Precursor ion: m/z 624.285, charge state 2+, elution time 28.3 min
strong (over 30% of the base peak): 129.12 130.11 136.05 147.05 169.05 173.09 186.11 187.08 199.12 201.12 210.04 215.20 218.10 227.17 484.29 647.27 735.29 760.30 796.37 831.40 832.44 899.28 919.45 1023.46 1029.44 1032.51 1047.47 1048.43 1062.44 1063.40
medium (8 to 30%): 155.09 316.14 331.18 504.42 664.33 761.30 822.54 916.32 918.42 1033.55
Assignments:
147.05	y1
218.10	y2
484.29	y4
647.27	y5
760.30	y6
831.40	y7
1047.47	y9
201.12	b2
316.14	b3
129.12	y1-H2O
173.09	a2
136.05	immonium Y
761.30	y6 13C
1048.43	y9 13C
Sequences that fit:
- AEDTALYYCAK, probability 99%
Modified residues: none | Formula: C55H82N12O19S | Bonds covered: 8 of 10 | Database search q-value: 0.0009

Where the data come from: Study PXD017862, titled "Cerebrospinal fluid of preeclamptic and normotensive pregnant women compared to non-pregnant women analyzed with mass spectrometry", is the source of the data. Sample organism: Homo sapiens. Conditions of this sample: material: cerebrospinal fluid; clinical group: non-pregnant. Enzyme used for proteolysis: trypsin. Spectra from Orbitrap Fusion Lumos, fragmentation method HCD. Fragment masses are of low resolution, good to about 0.5 m/z.